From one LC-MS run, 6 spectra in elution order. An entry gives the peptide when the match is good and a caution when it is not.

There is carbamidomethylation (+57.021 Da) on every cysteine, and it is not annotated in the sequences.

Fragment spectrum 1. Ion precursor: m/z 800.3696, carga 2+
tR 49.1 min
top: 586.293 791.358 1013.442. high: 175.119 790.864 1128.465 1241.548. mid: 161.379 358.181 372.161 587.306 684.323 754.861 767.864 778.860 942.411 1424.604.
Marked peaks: y1+ 175.119; b4+ 358.181; b6+ 586.293; prec-H2O++ 790.864; prec-NH3++ 791.358; y8+ 942.411; y9+ 1013.442; y10+ 1128.465; y11+ 1241.548; b14+ 1424.604
Peptide candidates:
1. SGGRIDAASCGYQTR isolated at M+1 | 0.90
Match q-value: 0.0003 | Measured neutral mass: 1598.725 Da (M+1 peak)

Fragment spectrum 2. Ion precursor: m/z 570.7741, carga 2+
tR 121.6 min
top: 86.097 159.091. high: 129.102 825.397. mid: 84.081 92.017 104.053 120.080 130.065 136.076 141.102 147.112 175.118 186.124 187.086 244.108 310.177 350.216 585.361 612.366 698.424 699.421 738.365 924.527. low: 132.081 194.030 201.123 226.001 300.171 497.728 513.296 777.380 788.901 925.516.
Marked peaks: imm. K-NH3 84.081; imm. L/I 86.097; y1-H2O+ 129.102; imm. Y 136.076; y1+ 147.112; imm. W 159.091; int. GW 244.108; y2+ 310.177; y8-NH3++ 497.728; y6+ 738.365; y7+ 825.397
Peptide candidates:
1. AGWSDAELYK isolated at M+1 | 0.75
2. none of these | 0.25
Measured neutral mass: 1139.534 Da (M+1 peak)

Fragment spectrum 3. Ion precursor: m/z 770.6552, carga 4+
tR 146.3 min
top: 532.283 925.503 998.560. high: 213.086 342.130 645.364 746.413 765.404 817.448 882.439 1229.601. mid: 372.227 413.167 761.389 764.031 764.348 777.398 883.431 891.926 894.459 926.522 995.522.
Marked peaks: int. PD 213.086; int. PDE 342.130; int. PDEA 413.167; y4+ 532.283; y5+ 645.364; y6+ 746.413; y7+ 817.448; b18++ 925.503; y11+ 1229.601
Peptide candidates:
1. TADVGKLDDQLKVIGPAQPDEAATLTQQR isolated at M+1 | 0.60
2. none of these | 0.40
Measured neutral mass: 3078.592 Da (M+1 peak)

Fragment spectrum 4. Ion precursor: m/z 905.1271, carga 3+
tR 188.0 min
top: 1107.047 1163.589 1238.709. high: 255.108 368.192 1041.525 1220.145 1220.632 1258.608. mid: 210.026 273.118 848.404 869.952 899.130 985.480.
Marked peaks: b3-H2O+ 255.108; b3+ 273.118; b4-H2O+ 368.192; y7+ 848.404; y14++ 869.952; y17++ 1041.525; y18++ 1107.047; y19++ 1163.589; y20++ 1220.145; b11+ 1258.608
Peptide candidates:
1. NGTLIMIDDERILEHLSEEEKAR isolated at M+2 | 0.50
2. NGTLIMIDDERILEHLTDEEKAR isolated at M+2 | 0.40
Measured neutral mass: 2712.359 Da (M+2 peak)

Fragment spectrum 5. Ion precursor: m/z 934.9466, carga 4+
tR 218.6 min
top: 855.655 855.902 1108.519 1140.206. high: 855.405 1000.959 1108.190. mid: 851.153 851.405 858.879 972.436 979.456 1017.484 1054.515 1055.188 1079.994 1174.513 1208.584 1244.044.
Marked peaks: y30++++ 855.405; y30++++ iso1 855.655; y30++++ iso2 855.902; y13++ 858.879; y16++ 972.436; y17++ 1000.959; y28+++ 1054.515; y19++ 1079.994; y20++ 1108.519; y30+++ 1140.206
Peptide candidates:
1. LGFPCIIRPSFTMGGTGGGIAYNREEFEEICTR isolated at M+1 | 0.60
2. none of these | 0.40
Measured neutral mass: 3735.757 Da (M+1 peak)

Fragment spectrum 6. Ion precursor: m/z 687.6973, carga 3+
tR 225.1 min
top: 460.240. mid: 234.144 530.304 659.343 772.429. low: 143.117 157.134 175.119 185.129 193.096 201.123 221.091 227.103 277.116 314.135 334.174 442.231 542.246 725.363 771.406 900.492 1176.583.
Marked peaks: a2+ 157.134; y1+ 175.119; b2+ 185.129; y8-NH3++ 442.231; y5+ 530.304; y6+ 659.343; b8+ 771.406; y7+ 772.429; y8+ 900.492
Peptide candidates:
1. ALQGTTQAIFEQLEGAVQR isolated at M+1 | 0.90
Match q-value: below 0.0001 | Measured neutral mass: 2060.070 Da (M+1 peak)

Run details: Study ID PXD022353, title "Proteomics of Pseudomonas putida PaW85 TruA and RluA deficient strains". The sample comes from Pseudomonas putida KT2440. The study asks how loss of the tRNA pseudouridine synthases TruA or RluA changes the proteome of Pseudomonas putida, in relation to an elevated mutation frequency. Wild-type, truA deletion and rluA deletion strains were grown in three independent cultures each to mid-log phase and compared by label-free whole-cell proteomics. Experimental condition: strain: PaW85 (KT2440 isogenic); material: whole cells; genotype: wild type; medium: M9 glucose + casamino acids; time: mid-log phase. Enzyme: trypsin. Instrument for these spectra: LTQ Orbitrap XL.